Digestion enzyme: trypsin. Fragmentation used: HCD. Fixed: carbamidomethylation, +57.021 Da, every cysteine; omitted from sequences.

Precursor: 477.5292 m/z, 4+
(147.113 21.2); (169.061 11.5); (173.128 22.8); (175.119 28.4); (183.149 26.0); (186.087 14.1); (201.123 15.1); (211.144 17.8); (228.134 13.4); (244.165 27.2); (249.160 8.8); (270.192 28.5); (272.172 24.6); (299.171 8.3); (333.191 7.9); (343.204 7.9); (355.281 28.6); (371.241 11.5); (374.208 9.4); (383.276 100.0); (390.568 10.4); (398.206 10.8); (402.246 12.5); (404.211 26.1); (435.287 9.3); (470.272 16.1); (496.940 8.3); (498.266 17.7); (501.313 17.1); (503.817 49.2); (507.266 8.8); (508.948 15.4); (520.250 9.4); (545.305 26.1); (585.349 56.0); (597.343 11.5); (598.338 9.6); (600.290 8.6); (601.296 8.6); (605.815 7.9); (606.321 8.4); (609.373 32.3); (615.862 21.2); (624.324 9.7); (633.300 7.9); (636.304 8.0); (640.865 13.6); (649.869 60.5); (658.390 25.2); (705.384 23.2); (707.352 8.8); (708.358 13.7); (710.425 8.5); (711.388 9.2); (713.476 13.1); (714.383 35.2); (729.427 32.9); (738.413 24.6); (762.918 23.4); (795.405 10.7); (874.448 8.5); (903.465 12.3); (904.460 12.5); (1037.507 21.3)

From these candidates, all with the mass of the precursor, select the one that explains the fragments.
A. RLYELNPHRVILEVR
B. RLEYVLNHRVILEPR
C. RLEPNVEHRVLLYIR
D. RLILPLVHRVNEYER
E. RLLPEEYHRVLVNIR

The answer is E.

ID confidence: 0.99
Peak labels:
383.276: b3
649.869: y10^2
585.349: y9^2
503.817: y8^2
609.373: b5
355.281: a3
270.192: b2
175.119: y1
183.149: LP-CO internal
738.413: b6
762.918: y12^2
705.384: y11-H2O^2
211.144: LP internal
501.313: y4
508.948: y12^3
640.865: y10-H2O^2
228.134: NI internal
402.246: y3
390.568: y9^3
435.287: y7^2